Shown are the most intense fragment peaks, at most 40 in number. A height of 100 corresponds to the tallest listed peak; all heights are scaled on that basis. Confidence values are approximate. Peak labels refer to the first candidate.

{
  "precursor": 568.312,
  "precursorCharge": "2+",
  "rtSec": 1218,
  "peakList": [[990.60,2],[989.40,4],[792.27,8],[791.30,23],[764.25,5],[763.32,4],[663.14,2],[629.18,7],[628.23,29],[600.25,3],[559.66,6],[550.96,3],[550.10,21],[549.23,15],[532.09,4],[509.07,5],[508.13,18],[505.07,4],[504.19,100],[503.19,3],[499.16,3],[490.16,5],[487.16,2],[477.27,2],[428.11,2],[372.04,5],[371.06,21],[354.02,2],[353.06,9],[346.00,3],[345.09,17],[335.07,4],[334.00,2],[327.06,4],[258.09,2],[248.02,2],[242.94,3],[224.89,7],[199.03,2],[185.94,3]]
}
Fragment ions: y2 at 248.02; y3 at 345.09; y4 at 508.13; b2 at 258.09; b4 at 428.11; b5 at 499.16; b6 at 628.23; b7 at 791.30; b9 at 989.40; y3-H2O at 327.06; a6 at 600.25; a7 at 763.32; y4 isotope at 509.07; b6 isotope at 629.18; b7 isotope at 792.27; b9 isotope at 990.60
Leading candidate: RTAVAEYPTK
Certainty: 99%
Modified residues: none; Formula: C50H82N14O16; Calculated monoisotopic mass: 1134.6033 Da; Bonds covered: 7 of 9; Protein match: DNA gyrase subunit A (gyrA, P0AES4); Position in protein: 755-764; Taxon: Escherichia coli; Observed mass: 1134.609 Da; Order not shown by the fragments: R1-T2, A3-V4

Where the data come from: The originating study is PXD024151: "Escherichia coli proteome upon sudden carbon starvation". The sample material stems from Escherichia coli. Experimental condition: material: cells. Digestion of the proteins employed trypsin. Fragmentation by CID; spectra measured on LTQ Orbitrap Elite. Fragment tolerance: 0.5 m/z.